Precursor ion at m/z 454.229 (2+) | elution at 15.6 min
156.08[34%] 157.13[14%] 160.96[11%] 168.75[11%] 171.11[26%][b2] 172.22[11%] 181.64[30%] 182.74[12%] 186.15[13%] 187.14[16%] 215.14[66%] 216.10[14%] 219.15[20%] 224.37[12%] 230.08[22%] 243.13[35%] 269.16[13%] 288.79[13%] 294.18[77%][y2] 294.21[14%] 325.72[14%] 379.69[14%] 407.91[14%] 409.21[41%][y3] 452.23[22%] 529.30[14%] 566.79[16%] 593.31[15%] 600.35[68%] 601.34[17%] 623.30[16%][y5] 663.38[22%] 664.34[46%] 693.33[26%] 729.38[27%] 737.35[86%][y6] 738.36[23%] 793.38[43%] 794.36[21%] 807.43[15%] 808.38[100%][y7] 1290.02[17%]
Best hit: VANDVDFK
Posterior probability: 0.99
Theoretical neutral mass: 906.4447 Da
Intensity explained: 30%
Organism: Saccharomyces cerevisiae
Precursor neutral mass: 906.443 Da
Stretches of unproven order: D4-V5, F7-K8

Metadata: The analysed material came from Saccharomyces cerevisiae. Digestion of the proteins employed trypsin. Tandem mass spectra were obtained on Orbitrap Eclipse by means of HCD fragmentation.